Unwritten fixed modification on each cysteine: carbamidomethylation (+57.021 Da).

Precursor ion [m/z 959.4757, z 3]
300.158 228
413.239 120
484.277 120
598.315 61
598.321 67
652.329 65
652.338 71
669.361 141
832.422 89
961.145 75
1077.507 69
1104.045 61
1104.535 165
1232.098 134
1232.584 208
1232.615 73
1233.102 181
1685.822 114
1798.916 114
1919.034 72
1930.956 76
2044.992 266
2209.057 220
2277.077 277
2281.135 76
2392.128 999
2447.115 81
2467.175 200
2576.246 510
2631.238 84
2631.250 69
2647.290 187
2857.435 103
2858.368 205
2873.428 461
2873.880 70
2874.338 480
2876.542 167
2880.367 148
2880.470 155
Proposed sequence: DLALANAYNMIDEDGIN(deam)GGAPAKLEATK (confidence 0.45) / DLALANAYNMIDEDGINGGAPAKLEATK via the M+1 peak (confidence 0.15) / DLALANAYN(deam)MIDEDGINGGAPAKLEATK (confidence 0.05)
Measured neutral mass: 2875.405 Da
Assignments (top candidate): 1930.96 [y19] | 2044.99 [y20] | 1104.54 [y21++] | 1232.58 [y24++] | 300.16 [b3] | 413.24 [b4] | 484.28 [b5] | 598.32 [b6] | 669.36 [b7] | 832.42 [b8] | 1077.51 [b10] | 2447.12 [y24-NH3] | 2631.25 [y26-NH3] | 652.33 [b7-NH3]

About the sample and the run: Taxonomy: Chryseobacterium nematophagum. Experimental condition: material: culture supernatant (secreted proteins); time: overnight culture; extract: TCA precipitation. Digestion enzyme: trypsin. Instrument: timsTOF HT.